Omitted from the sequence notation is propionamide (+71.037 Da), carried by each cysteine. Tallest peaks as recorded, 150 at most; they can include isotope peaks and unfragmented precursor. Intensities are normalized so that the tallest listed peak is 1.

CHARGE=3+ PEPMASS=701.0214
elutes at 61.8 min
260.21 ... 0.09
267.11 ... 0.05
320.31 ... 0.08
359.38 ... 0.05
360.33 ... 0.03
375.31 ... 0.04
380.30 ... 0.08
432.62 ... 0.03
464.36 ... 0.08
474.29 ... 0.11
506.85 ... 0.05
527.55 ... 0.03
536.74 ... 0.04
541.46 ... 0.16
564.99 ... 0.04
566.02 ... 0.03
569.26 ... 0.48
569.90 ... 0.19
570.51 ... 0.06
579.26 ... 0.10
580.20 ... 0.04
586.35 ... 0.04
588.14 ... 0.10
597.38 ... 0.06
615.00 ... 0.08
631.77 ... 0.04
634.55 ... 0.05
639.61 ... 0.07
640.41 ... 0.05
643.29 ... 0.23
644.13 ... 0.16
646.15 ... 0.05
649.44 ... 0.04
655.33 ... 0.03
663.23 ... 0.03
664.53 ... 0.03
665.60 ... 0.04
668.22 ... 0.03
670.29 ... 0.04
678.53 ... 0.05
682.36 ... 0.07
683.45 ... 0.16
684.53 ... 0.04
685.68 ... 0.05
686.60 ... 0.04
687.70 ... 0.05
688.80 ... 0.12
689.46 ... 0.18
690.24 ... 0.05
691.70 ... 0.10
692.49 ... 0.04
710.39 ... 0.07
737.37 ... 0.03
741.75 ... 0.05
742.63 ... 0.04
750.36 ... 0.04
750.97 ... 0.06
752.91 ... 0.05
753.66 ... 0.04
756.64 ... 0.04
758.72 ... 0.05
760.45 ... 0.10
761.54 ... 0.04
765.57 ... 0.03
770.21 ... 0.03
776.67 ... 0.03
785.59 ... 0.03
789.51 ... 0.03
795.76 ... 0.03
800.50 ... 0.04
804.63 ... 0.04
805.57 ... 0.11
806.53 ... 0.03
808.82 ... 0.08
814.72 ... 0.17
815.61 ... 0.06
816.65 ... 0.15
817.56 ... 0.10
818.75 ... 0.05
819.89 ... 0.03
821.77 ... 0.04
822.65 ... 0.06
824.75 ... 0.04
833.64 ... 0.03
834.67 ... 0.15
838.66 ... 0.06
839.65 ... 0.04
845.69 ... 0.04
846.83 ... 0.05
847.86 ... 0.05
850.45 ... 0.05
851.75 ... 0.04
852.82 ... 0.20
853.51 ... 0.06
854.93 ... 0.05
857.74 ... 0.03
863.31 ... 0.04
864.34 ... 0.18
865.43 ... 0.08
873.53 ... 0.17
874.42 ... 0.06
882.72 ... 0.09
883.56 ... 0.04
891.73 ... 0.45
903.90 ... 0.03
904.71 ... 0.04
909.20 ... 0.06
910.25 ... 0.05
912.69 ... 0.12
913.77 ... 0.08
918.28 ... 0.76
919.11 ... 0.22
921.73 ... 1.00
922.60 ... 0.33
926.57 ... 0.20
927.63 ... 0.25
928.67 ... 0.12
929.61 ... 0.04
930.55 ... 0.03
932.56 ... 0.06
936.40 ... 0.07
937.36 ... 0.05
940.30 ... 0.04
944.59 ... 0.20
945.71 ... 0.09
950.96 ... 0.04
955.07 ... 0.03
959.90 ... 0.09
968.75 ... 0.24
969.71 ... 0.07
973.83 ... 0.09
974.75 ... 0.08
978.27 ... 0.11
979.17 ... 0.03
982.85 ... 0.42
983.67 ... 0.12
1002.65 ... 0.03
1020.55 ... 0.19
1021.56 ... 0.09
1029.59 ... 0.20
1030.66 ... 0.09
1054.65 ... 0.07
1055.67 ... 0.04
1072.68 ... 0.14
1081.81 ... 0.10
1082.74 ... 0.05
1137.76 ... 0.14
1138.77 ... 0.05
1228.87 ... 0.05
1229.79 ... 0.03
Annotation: [(260.21, "y2"), (375.31, "y3"), (474.29, "y4"), (816.65, "y7"), (944.59, "y8"), (1081.81, "y9"), (541.46, "y9++"), (852.82, "y14++"), (918.28, "y15++"), (982.85, "y16++"), (267.11, "b2"), (597.38, "b5"), (760.45, "b6"), (873.53, "b7"), (1020.55, "b8"), (643.29, "b10++"), (814.72, "b13++"), (864.34, "b14++"), (921.73, "b15++"), (978.27, "b16++"), (805.57, "b13-H2O++"), (912.69, "b15-H2O++"), (579.26, "b9++ or b5-H2O"), (761.54, "b6 iso1"), (874.42, "b7 iso1"), (945.71, "y8 iso1"), (1021.56, "b8 iso1"), (1082.74, "y9 iso1")]
Ranked matches: {"HEMAQYLFHQITQVDLK": 0.99}
Modified residues: none
Molecular formula: C95H145N25O27S
Theoretical neutral mass: 2100.0462 Da
Precursor error: -1.8 ppm
Matched intensity: 36%
Bond coverage: 13 of 16
Neutral mass: 2100.042 Da

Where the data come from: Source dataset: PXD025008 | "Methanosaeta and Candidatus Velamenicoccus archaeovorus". Experimental condition: run type: fraction series; organism: Methanosaeta and Candidatus Velamenicoccus archaeovorus (enrichment culture); material: cells; medium: methanogenic medium with limonene as carbon source; extract: 10 000 S pellet (10kS cells); fraction: gel slice 04. Peptides were produced with trypsin as the protease. Acquisition details: instrument LTQ Orbitrap Velos, fragmentation CID. Fragments were measured at unit resolution, so match them within 0.5 m/z.